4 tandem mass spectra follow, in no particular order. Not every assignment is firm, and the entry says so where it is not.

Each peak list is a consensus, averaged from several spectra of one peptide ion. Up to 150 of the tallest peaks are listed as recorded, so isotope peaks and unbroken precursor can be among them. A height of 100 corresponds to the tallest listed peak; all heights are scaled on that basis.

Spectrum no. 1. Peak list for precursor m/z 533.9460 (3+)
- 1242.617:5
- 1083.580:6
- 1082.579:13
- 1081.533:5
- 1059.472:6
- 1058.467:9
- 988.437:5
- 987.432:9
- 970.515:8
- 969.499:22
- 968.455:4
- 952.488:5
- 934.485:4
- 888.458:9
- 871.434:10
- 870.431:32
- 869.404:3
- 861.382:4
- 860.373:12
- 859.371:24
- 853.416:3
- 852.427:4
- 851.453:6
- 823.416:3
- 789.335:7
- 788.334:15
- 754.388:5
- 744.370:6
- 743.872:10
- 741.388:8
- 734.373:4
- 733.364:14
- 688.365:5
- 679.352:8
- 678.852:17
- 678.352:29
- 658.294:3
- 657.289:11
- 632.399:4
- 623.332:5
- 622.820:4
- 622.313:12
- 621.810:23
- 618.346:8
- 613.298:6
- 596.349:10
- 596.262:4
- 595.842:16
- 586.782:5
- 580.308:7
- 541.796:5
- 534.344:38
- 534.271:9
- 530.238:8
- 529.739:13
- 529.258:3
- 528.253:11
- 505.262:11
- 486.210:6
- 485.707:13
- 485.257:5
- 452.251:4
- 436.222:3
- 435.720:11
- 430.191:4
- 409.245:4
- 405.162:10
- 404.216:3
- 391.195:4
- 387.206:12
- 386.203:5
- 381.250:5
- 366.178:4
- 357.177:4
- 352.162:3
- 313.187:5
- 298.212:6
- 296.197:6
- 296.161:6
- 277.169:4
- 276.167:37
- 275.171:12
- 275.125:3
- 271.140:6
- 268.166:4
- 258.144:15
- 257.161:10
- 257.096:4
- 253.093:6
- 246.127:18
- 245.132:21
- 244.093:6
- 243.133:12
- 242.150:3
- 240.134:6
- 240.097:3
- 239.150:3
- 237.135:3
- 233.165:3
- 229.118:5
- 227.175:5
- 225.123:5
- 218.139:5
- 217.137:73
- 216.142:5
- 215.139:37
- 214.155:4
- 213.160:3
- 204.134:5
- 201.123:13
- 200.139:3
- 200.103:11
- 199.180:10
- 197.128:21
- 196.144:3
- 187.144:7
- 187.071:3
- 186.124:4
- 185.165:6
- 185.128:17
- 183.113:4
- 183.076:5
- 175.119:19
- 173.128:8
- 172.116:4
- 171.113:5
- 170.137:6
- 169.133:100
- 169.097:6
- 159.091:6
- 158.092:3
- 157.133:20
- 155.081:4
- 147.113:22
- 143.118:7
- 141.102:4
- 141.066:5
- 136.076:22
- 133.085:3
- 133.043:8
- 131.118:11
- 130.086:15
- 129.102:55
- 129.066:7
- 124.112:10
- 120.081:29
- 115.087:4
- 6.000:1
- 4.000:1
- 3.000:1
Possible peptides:
1. LMLC[+57.0215]IVHDITEQK, very high
Theoretical neutral mass: 1598.8160 Da; Backbone bonds with an ion: 11 of 12; Protein: Diguanylate cyclase DgcM (dgcM, P77302); Protein positions: 231-243; Residues the ladder does not order: H7-D8
Peak identities:
- 147.113: y(1)
- 275.171: y(2)
- 404.216: y(3)
- 505.262: y(4)
- 618.346: y(5)
- 870.431: y(7)
- 435.720: y(7)²⁺
- 969.499: y(8)
- 485.257: y(8)²⁺
- 1082.579: y(9)
- 541.796: y(9)²⁺
- 1242.617: y(10)
- 621.810: y(10)²⁺
- 678.352: y(11)²⁺
- 743.872: y(12)²⁺
- 245.132: b(2)
- 129.102: y(1)-H2O
- 130.086: y(1)-NH3
- 257.161: y(2)-H2O
- 258.144: y(2)-NH3
- 386.203: y(3)-H2O
- 852.427: y(7)-H2O
- 217.137: a(2)
- 352.162: internal VHD
- 366.178: internal HDI
- 387.206: internal LC[+57.0215]I
- 405.162: internal MLC[+57.0215]
- 133.043: imm(C(cam))
- 218.139: a(2) isotope
- 436.222: y(7)²⁺ isotope
- 622.313: y(10)²⁺ isotope
- 622.820: y(10)²⁺ 2nd isotope
- 623.332: y(10)²⁺ 3rd isotope
- 678.852: y(11)²⁺ isotope
- 679.352: y(11)²⁺ 2nd isotope
- 744.370: y(12)²⁺ isotope
- 853.416: y(7)-H2O isotope
- 871.434: y(7) isotope
- 970.515: y(8) isotope
- 1083.580: y(9) isotope

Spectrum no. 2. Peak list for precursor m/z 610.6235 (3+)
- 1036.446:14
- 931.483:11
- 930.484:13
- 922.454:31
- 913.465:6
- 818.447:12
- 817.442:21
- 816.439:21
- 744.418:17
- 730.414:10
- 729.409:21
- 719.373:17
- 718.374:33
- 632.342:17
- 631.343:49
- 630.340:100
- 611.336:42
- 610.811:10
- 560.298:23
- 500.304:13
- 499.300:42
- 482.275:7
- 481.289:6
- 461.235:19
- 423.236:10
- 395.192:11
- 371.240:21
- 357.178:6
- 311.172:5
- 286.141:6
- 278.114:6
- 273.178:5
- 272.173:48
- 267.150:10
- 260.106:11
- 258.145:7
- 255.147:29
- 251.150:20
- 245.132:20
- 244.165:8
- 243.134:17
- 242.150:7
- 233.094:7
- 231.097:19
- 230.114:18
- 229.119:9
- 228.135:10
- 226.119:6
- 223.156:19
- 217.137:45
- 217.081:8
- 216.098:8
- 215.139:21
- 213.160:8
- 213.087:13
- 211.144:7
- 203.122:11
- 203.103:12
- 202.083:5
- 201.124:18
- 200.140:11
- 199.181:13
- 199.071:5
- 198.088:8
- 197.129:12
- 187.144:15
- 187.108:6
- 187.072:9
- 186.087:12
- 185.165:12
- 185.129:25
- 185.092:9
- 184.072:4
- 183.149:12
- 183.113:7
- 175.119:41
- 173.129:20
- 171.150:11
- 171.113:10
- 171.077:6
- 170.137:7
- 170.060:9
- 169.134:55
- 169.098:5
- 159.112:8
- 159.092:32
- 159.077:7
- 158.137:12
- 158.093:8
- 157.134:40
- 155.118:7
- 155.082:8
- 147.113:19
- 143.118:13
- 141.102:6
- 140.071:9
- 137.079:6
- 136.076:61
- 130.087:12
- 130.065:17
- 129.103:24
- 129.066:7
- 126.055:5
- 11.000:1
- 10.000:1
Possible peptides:
1. LMTEFN[+0.9840]YNSVMQVPR, high
Theoretical neutral mass: 1828.8488 Da; Backbone bonds with an ion: 9 of 14; Protein: Large ribosomal subunit protein uL5 (rplE, P62399); Protein positions: 16-30; Residues the ladder does not order: L1-M2, T3-Y7
Peak identities:
- 175.119: y(1)
- 272.173: y(2)
- 371.240: y(3)
- 499.300: y(4)
- 630.340: y(5)
- 729.409: y(6)
- 816.439: y(7)
- 930.484: y(8)
- 245.132: b(2)
- 158.093: y(1)-NH3
- 255.147: y(2)-NH3
- 481.289: y(4)-H2O
- 482.275: y(4)-NH3
- 913.465: y(8)-NH3
- 217.137: a(2)
- 136.076: imm(Y)
- 137.079: imm(Y) isotope
- 273.178: y(2) isotope
- 500.304: y(4) isotope
- 631.343: y(5) isotope
- 632.342: y(5) 2nd isotope
- 730.414: y(6) isotope
- 817.442: y(7) isotope
- 818.447: y(7) 2nd isotope
- 931.483: y(8) isotope

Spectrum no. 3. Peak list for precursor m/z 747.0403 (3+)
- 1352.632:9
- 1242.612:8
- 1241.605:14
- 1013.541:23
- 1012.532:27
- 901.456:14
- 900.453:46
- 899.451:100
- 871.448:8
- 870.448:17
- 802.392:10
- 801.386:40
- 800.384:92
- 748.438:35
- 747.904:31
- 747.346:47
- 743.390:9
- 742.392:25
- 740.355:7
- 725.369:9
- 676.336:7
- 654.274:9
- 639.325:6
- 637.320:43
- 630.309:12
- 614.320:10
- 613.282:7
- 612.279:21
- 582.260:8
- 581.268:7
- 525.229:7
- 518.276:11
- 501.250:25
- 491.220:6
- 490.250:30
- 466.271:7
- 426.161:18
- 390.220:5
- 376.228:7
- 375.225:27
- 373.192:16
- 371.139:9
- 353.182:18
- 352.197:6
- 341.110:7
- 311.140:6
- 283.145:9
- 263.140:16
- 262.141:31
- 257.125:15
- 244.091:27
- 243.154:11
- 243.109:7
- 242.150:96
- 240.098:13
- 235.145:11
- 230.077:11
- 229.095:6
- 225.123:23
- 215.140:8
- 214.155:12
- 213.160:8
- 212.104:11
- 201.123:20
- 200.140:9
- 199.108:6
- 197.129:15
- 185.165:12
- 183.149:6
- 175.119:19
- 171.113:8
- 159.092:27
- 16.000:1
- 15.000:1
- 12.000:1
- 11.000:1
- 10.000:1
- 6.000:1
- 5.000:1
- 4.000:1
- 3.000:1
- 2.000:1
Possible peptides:
1. LQMQQLQQN[+0.9840]NIVYFDLDK, low
2. LQMQQLQQNN[+0.9840]IVYFDLDK, low
Protein: Peptidoglycan-associated lipoprotein (pal, P0A912); Protein positions: 60-77
Peak identities, assuming the first:
- 262.141: y(2)
- 375.225: y(3)
- 490.250: y(4)
- 637.320: y(5)
- 800.384: y(6)
- 899.451: y(7)
- 1012.532: y(8)
- 1241.605: y(10)
- 242.150: b(2)
- 373.192: b(3)
- 501.250: b(4)
- 742.392: b(6)
- 870.448: b(7)
- 1352.632: y(11)-NH3
- 676.336: y(11)-H2O²⁺
- 740.355: y(12)-H2O²⁺
- 225.123: b(2)-NH3
- 612.279: b(5)-NH3
- 725.369: b(6)-NH3
- 214.155: a(2)
- 185.165: internal IV-CO
- 213.160: internal IV
- 230.077: internal N[+0.9840]N
- 235.145: internal VY-CO
- 244.091: internal QN[+0.9840]
- 257.125: internal QQ
- 263.140: internal VY
- 283.145: internal YF-CO
- 311.140: internal YF
- 376.228: internal IVY
- 426.161: internal YFD
- 491.220: internal FDLD
- 525.229: internal VYFD
- 243.154: b(2) isotope
- 613.282: b(5)-NH3 isotope
- 743.390: b(6) isotope
- 801.386: y(6) isotope
- 802.392: y(6) 2nd isotope
- 871.448: b(7) isotope
- 900.453: y(7) isotope
- 901.456: y(7) 2nd isotope
- 1013.541: y(8) isotope
- 1242.612: y(10) isotope

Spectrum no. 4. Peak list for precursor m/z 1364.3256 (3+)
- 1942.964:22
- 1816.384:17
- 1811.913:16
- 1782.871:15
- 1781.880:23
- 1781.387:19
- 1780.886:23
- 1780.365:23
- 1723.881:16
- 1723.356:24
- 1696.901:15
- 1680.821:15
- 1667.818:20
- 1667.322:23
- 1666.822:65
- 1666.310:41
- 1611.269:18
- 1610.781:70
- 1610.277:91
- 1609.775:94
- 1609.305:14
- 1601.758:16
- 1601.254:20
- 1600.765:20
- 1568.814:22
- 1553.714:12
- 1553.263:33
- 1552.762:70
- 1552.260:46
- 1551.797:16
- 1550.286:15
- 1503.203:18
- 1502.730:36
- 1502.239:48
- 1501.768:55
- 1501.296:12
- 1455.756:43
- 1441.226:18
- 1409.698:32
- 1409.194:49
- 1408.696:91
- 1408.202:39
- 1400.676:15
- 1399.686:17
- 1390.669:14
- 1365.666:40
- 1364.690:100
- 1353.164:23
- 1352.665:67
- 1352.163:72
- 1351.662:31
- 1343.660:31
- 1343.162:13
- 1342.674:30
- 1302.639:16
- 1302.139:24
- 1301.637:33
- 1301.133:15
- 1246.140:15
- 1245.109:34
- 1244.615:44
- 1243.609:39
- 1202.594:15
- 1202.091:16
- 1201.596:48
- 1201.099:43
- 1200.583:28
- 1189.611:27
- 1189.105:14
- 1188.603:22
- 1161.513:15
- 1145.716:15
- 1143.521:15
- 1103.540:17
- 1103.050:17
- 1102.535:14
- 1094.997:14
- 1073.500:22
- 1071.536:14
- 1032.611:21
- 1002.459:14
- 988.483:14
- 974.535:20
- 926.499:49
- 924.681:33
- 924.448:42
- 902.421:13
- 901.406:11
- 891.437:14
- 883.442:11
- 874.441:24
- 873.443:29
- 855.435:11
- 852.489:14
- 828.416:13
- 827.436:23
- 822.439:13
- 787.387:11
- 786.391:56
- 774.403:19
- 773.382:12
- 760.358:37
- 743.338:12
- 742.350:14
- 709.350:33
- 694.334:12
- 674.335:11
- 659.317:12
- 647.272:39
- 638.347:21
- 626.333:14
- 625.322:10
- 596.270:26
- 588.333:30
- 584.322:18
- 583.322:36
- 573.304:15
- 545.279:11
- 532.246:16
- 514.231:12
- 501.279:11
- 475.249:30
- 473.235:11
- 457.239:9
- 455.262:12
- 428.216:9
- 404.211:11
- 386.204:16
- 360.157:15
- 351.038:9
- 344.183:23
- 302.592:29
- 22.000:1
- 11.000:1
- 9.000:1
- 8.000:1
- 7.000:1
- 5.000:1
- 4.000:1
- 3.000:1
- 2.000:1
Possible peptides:
1. MLDTADLLDTWLTN[+0.9840]SPVQMEDEQREALSLWLAEQK, high
Theoretical neutral mass: 4089.9551 Da; Backbone bonds with an ion: 17 of 34; Protein: Uncharacterized protein YebG (yebG, P0ACY9); Protein positions: 31-65; Residues the ladder does not order: M1-D3, T4-A5, N14-S15, P16-V17, Q18-L27, S28-L29, E33-K35
Peak identities:
- 404.211: y(3)
- 475.249: y(4)
- 588.333: y(5)
- 774.403: y(6)
- 974.535: y(8)
- 1102.535: y(18)²⁺
- 1200.583: y(20)²⁺
- 1301.637: y(22)²⁺
- 1352.163: y(23)²⁺
- 1408.696: y(24)²⁺
- 1501.768: y(25)²⁺
- 1552.260: y(26)²⁺
- 1609.775: y(27)²⁺
- 1666.310: y(28)²⁺
- 1780.365: y(30)²⁺
- 1244.615: y(32)³⁺
- 360.157: b(3)
- 532.246: b(5)
- 647.272: b(6)
- 760.358: b(7)
- 873.443: b(8)
- 988.483: b(9)
- 386.204: y(3)-H2O
- 457.239: y(4)-H2O
- 1343.660: y(23)-NH3²⁺
- 1399.686: y(24)-H2O²⁺
- 1600.765: y(27)-H2O²⁺
- 514.231: b(5)-H2O
- 742.350: b(7)-H2O
- 855.435: b(8)-H2O
- 874.441: b(8) isotope
- 1103.050: y(18)²⁺ isotope
- 1103.540: y(18)²⁺ 2nd isotope
- 1201.099: y(20)²⁺ isotope
- 1201.596: y(20)²⁺ 2nd isotope
- 1202.091: y(20)²⁺ 3rd isotope
- 1302.139: y(22)²⁺ isotope
- 1302.639: y(22)²⁺ 2nd isotope
- 1352.665: y(23)²⁺ isotope
- 1353.164: y(23)²⁺ 2nd isotope
- 1409.194: y(24)²⁺ isotope
- 1409.698: y(24)²⁺ 2nd isotope
- 1552.762: y(26)²⁺ isotope
- 1553.263: y(26)²⁺ 2nd isotope
- 1601.254: y(27)-H2O²⁺ isotope
- 1601.758: y(27)-H2O²⁺ 2nd isotope
- 1610.277: y(27)²⁺ isotope
- 1610.781: y(27)²⁺ 2nd isotope
- 1611.269: y(27)²⁺ 3rd isotope
- 1666.822: y(28)²⁺ isotope
- 1667.322: y(28)²⁺ 2nd isotope
- 1667.818: y(28)²⁺ 3rd isotope
- 1780.886: y(30)²⁺ isotope
- 1781.387: y(30)²⁺ 2nd isotope
- 1781.880: y(30)²⁺ 3rd isotope

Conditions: Organism: Escherichia coli. Method used for fragmentation: HCD.